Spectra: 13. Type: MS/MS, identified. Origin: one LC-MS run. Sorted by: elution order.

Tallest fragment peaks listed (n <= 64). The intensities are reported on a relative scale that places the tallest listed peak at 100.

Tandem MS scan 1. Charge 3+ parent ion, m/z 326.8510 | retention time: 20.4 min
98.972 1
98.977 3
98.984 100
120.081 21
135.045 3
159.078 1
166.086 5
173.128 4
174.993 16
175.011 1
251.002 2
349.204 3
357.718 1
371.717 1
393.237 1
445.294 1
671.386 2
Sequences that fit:
  SIRAKDAAF, probability 90%
Theoretical neutral mass: 977.5294 Da
Fragment assignments: {"imm(F)": 120.081, "y1": 166.086, "a2": 173.128, "b7^2+": 371.717, "b6": 671.386}

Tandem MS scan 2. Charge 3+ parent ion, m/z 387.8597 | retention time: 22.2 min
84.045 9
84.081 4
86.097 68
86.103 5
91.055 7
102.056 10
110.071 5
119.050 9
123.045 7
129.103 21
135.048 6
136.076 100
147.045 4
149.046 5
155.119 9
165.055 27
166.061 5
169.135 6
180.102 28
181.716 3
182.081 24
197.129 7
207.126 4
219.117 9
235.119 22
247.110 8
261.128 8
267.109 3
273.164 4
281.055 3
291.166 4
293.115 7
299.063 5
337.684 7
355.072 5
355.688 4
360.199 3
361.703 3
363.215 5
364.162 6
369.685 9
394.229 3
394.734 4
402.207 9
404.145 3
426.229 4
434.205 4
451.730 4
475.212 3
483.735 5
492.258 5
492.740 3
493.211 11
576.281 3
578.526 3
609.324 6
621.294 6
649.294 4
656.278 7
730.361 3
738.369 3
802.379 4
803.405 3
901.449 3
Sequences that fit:
  IM[+15.9949]VKPHEEY, probability 98%
Theoretical neutral mass: 1160.5536 Da
Fragment assignments: {"imm(E-H2O)": 84.045, "imm(K-NH3)": 84.081, "imm(L/I)": 86.097, "imm(E)": 102.056, "imm(H)": 110.071, "imm(Y)": 136.076, "y1": 182.081, "b2-CH4SO": 197.129, "b2": 261.128, "y2-H2O": 293.115, "b3": 360.199, "b6^2+": 361.703, "int. KPH": 363.215, "int. PHE": 364.162, "b7^2+": 426.229, "int. KPHE": 492.258, "int. PHEE": 493.211, "y5-H2O": 656.278, "y6": 802.379, "y7": 901.449}

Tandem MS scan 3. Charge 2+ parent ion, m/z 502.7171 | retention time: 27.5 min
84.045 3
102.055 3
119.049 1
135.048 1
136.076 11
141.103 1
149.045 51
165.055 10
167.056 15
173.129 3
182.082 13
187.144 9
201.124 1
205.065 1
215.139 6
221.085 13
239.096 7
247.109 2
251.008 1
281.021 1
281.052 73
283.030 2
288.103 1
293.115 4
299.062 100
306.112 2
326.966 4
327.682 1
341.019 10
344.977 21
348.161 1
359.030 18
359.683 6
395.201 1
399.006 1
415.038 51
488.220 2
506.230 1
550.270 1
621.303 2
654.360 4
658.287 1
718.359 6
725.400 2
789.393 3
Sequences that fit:
  TVM[+15.9949]GTSTEY, probability 90%
Theoretical neutral mass: 1003.4168 Da
Fragment assignments: {"imm(E-H2O)": 84.045, "imm(E)": 102.055, "imm(Y)": 136.076, "a2": 173.129, "y1": 182.082, "b2": 201.124, "y2-H2O": 293.115, "b3": 348.161, "b5-H2O": 488.220, "b5": 506.230}

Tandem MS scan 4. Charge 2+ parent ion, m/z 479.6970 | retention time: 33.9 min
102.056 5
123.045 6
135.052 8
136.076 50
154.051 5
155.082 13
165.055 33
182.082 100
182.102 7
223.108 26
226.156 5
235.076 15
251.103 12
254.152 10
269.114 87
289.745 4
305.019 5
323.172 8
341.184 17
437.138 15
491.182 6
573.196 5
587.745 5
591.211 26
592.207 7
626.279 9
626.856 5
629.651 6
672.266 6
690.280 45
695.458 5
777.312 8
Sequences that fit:
  SM[+15.9949]SDPGVSY, probability 99%
Theoretical neutral mass: 957.3750 Da
Fragment assignments: {"imm(Y)": 136.076, "int. PG": 155.082, "y1": 182.082, "b2": 235.076, "y2-H2O": 251.103, "int. PGV": 254.152, "y2": 269.114, "int. PGVS": 341.184, "b4": 437.138, "b6-H2O": 573.196, "b6": 591.211, "b7-CH4SO": 626.279, "b7-H2O": 672.266, "b7": 690.280, "b8": 777.312}

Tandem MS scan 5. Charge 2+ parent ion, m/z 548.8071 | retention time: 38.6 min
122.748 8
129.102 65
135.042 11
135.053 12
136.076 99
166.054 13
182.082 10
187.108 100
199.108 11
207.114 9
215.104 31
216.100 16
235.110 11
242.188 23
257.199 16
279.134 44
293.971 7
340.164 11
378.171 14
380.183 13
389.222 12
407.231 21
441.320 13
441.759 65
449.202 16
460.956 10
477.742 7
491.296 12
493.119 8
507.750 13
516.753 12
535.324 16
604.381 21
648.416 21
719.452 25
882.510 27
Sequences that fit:
  DVYALKKPY, probability 99%
Theoretical neutral mass: 1095.5964 Da
Fragment assignments: {"imm(Y)": 136.076, "y1": 182.082, "a2": 187.108, "int. YA-CO": 207.114, "b2": 215.104, "int. YA": 235.110, "int. LK": 242.188, "int. KK": 257.199, "y2": 279.134, "b3": 378.171, "y3-H2O": 389.222, "y3": 407.231, "int. ALKK": 441.320, "y7^2+": 441.759, "b4": 449.202, "y8^2+": 491.296, "y4": 535.324, "y5": 648.416, "y6": 719.452, "y7": 882.510}

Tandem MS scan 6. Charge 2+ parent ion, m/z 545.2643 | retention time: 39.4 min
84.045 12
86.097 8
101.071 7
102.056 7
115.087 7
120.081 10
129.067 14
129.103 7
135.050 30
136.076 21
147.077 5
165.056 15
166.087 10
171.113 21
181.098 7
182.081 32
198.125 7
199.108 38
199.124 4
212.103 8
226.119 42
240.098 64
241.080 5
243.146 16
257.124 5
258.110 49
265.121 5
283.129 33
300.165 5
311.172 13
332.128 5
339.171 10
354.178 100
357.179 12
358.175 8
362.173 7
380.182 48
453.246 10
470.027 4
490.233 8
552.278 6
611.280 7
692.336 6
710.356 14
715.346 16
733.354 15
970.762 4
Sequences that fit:
  EQVPQQPTY, probability 99%
Theoretical neutral mass: 1088.5138 Da
Fragment assignments: {"imm(E-H2O)": 84.045, "imm(Q)": 101.071, "a1": 102.056, "imm(Y)": 136.076, "int. PT-CO": 171.113, "int. PT-H2O": 181.098, "y1": 182.081, "int. PQ-CO": 198.125, "int. PT": 199.108, "int. PQ": 226.119, "b2-H2O": 240.098, "b2-NH3": 241.080, "int. QQ": 257.124, "b2": 258.110, "y2-H2O": 265.121, "y2": 283.129, "b3-H2O": 339.171, "int. PQQ": 354.178, "b3": 357.179, "y3-H2O": 362.173, "y3": 380.182, "int. QVPQ": 453.246, "y4-H2O": 490.233, "int. PQQPT": 552.278, "b6-H2O": 692.336, "b6": 710.356, "y6-H2O": 715.346, "y6": 733.354}

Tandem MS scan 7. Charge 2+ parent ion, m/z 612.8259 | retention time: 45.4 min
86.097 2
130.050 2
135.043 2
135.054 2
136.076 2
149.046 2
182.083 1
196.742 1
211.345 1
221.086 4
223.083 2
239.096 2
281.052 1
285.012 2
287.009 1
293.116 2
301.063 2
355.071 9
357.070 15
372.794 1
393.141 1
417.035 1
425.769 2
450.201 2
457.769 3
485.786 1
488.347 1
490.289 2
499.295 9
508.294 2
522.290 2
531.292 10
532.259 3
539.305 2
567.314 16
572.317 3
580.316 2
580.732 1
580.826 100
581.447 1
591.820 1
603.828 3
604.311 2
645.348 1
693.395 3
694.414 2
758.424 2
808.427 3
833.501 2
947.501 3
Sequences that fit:
  M[+15.9949]LRDIIREY, probability 99%
Theoretical neutral mass: 1223.6332 Da
Fragment assignments: {"imm(L/I)": 86.097, "imm(Y)": 136.076, "y1": 182.083, "y2-H2O": 293.116, "y3-NH3": 450.201, "b7^2+": 457.769, "b8^2+": 522.290, "b4": 532.259, "y8^2+": 539.305, "y4": 580.316, "precursor-CH4SO^2+": 580.826, "precursor-H2O^2+": 603.828, "precursor-NH3^2+": 604.311, "b5": 645.348, "y5": 693.395, "b6": 758.424, "y6": 808.427, "y7-NH3": 947.501}

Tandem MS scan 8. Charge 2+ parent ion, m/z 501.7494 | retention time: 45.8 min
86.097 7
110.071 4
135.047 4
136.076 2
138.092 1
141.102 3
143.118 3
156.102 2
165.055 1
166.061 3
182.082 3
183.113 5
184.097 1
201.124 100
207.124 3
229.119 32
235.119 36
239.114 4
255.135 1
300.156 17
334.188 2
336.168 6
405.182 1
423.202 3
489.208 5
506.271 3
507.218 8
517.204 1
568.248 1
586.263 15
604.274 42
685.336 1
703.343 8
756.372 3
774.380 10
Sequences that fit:
  DLAVPHTSY, probability 99%
Theoretical neutral mass: 1001.4818 Da
Fragment assignments: {"imm(L/I)": 86.097, "imm(H)": 110.071, "imm(Y)": 136.076, "y1": 182.082, "a2": 201.124, "int. PH-CO": 207.124, "b2": 229.119, "int. PH": 235.119, "int. HT": 239.114, "b3": 300.156, "int. VPH": 334.188, "int. PHT": 336.168, "int. PHTS": 423.202, "y4-H2O": 489.208, "y4": 507.218, "y5-H2O": 586.263, "y5": 604.274, "y6-H2O": 685.336, "y6": 703.343, "y7-H2O": 756.372, "y7": 774.380}

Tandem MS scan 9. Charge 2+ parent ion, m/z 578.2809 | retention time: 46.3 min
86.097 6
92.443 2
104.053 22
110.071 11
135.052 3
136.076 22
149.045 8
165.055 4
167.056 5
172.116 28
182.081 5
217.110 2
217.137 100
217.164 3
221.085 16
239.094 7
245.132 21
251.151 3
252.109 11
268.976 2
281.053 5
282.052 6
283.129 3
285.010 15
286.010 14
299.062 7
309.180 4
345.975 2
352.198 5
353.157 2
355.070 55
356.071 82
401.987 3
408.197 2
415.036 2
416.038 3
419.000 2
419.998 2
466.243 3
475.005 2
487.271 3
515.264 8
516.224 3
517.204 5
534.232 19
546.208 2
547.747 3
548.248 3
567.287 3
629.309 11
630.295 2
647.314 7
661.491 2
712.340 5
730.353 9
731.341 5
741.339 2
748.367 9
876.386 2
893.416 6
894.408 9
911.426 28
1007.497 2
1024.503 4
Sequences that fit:
  MLYTIHNTY, probability 99%
Theoretical neutral mass: 1154.5430 Da
Fragment assignments: {"imm(L/I)": 86.097, "imm(M)": 104.053, "imm(H)": 110.071, "imm(Y)": 136.076, "y1": 182.081, "a2": 217.137, "b2": 245.132, "int. IH": 251.151, "int. HN": 252.109, "y2": 283.129, "int. TIH": 352.198, "int. HNT": 353.157, "b3": 408.197, "int. TIHN": 466.243, "int. YTIH": 515.264, "y4-H2O": 516.224, "y4-NH3": 517.204, "y4": 534.232, "y5-H2O": 629.309, "y5-NH3": 630.295, "y5": 647.314, "y6-H2O": 730.353, "y6-NH3": 731.341, "y6": 748.367, "y7-H2O": 893.416, "y7-NH3": 894.408, "y7": 911.426, "y8-NH3": 1007.497, "y8": 1024.503}

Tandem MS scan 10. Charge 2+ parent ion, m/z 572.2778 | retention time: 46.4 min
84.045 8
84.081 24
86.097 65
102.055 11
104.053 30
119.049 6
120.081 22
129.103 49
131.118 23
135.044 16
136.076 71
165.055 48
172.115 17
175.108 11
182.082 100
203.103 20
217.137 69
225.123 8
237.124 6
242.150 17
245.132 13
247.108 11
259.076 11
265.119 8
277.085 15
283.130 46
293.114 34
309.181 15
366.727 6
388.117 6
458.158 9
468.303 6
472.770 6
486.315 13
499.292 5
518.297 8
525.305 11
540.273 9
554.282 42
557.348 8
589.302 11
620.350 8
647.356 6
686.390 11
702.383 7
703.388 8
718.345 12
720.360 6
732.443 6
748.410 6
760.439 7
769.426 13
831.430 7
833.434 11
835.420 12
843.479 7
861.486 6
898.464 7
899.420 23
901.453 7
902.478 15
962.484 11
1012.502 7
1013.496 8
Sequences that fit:
  MLKIAEM[+15.9949]EY, probability 99%
Theoretical neutral mass: 1142.5352 Da
Fragment assignments: {"imm(E-H2O)": 84.045, "imm(K-NH3)": 84.081, "imm(L/I)": 86.097, "imm(E)": 102.055, "imm(M)": 104.053, "imm(Y)": 136.076, "y1": 182.082, "a2": 217.137, "b2": 245.132, "int. EM[+15.9949]-H2O": 259.076, "int. EM[+15.9949]": 277.085, "y2-H2O": 293.114, "y3": 458.158, "b4-H2O": 468.303, "b4": 486.315, "precursor-CH4SO^2+": 540.273, "b5": 557.348, "b6": 686.390, "b7-CH4SO": 769.426, "b7": 833.434, "y7-CH4SO": 835.420, "y7": 899.420, "y8": 1012.502, "y8 iso1": 1013.496}

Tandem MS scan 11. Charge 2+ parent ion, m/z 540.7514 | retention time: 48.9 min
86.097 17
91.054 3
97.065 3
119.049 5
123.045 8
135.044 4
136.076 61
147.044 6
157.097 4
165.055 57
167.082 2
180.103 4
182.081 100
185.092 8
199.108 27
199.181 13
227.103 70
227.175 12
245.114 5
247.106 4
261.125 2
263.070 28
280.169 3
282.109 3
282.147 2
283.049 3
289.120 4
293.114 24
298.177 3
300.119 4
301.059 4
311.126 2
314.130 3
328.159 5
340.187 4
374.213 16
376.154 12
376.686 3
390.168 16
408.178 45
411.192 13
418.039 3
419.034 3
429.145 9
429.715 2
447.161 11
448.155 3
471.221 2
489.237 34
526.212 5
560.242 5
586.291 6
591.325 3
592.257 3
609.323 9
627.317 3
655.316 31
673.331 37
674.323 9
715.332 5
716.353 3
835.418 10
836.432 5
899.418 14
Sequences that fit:
  ILM[+15.9949]DPSPEY, probability 99%
Theoretical neutral mass: 1079.4845 Da
Fragment assignments: {"imm(L/I)": 86.097, "imm(Y)": 136.076, "int. PS-CO": 157.097, "int. PS-H2O": 167.082, "y1": 182.081, "int. PS": 185.092, "int. PE-CO": 199.108, "a2": 199.181, "int. PE": 227.103, "b2": 227.175, "int. LM[+15.9949]": 261.125, "int. M[+15.9949]D": 263.070, "int. DPS-H2O": 282.109, "int. PSP": 282.147, "y2-H2O": 293.114, "int. DPS": 300.119, "y2": 311.126, "b3": 374.213, "int. LM[+15.9949]D": 376.154, "y3-H2O": 390.168, "y3": 408.178, "b4-H2O": 471.221, "b4": 489.237, "b5": 586.291, "y5": 592.257, "b6-CH4SO": 609.323, "b6-H2O": 655.316, "b6": 673.331, "b8-CH4SO": 835.418, "b8": 899.418}

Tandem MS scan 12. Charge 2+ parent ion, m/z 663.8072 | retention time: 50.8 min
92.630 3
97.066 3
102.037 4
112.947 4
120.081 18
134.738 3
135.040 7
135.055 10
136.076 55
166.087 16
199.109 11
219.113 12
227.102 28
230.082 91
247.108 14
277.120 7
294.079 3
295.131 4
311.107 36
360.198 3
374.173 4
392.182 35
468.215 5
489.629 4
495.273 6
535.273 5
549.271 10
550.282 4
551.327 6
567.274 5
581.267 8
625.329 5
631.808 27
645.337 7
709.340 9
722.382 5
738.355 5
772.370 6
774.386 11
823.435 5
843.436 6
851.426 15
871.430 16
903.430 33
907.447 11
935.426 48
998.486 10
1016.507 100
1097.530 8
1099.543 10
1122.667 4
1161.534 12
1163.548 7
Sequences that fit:
  YM[+15.9949]IERPEPEF, probability 99%
Theoretical neutral mass: 1325.5962 Da
Fragment assignments: {"imm(F)": 120.081, "imm(Y)": 136.076, "y1": 166.087, "int. PE-CO": 199.109, "int. PE": 227.102, "b2-CH4SO": 247.108, "y2-H2O": 277.120, "y2": 295.131, "b2": 311.107, "y3-H2O": 374.173, "y3": 392.182, "b7^2+": 468.215, "b9^2+": 581.267, "precursor-CH4SO^2+": 631.808, "b5-CH4SO": 645.337, "b5": 709.340, "y6": 774.386, "b7-CH4SO": 871.430, "y7": 903.430, "b7": 935.426, "y8-H2O": 998.486, "y8": 1016.507, "b9-CH4SO": 1097.530, "y9-CH4SO": 1099.543, "b9": 1161.534, "y9": 1163.548}

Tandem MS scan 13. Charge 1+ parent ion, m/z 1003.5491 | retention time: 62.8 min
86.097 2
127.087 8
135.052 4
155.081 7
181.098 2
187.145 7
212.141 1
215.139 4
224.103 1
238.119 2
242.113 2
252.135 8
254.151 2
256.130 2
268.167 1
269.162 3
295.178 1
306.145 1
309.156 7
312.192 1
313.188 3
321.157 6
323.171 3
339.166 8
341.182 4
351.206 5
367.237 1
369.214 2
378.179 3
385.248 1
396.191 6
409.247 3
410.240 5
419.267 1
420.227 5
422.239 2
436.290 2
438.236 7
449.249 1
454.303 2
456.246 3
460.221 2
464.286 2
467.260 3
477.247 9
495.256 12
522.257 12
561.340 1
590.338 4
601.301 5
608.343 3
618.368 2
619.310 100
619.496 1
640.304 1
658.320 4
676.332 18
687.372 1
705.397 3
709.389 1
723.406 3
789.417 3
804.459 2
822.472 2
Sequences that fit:
  TILGPPGSVY, probability 99%
Theoretical neutral mass: 1002.5386 Da
Fragment assignments: {"imm(L/I)": 86.097, "int. GP-CO": 127.087, "int. GP": 155.081, "a2": 187.145, "b2": 215.139, "int. PGS-H2O": 224.103, "int. PGS": 242.113, "int. GPP": 252.135, "int. LGP": 268.167, "int. GPPG": 309.156, "int. PPGS": 339.166, "int. PGSV": 341.182, "b4": 385.248, "int. PPGSV": 438.236, "b5-H2O": 464.286, "y5": 522.257, "b6-H2O": 561.340, "y6-H2O": 601.301, "b7-H2O": 618.368, "y6": 619.310, "y7-H2O": 658.320, "y7": 676.332, "b8-H2O": 705.397, "b8": 723.406, "y8": 789.417, "b9-H2O": 804.459, "b9": 822.472}

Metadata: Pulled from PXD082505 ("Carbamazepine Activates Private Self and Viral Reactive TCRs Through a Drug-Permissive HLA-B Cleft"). Species of origin: Homo sapiens. The study asks whether carbamazepine changes the HLA class I peptide repertoire of risk and non-risk HLA-B alleles, as part of explaining allele- and T-cell receptor-dependent carbamazepine hypersensitivity. Monoallelic 721.221 cells expressing HLA-B*15:02, HLA-B*57:01, HLA-B*58:01 or a B*58:01 T45M/E46A mutant were cultured without drug, with carbamazepine or with abacavir. Their HLA-bound peptides were profiled by immunopeptidomics (MAPPs). Recorded for this sample: strain: 721.221 B-lymphoblastoid cell line (monoallelic HLA); material: cells; genotype: HLA-B*15:02; treatment: no drug; extract: HLA class I-bound peptides (W6/32 immunoprecipitation, acid elution). The experiment did not involve protease digestion of the sample. How were the spectra acquired? On Orbitrap Fusion, using HCD.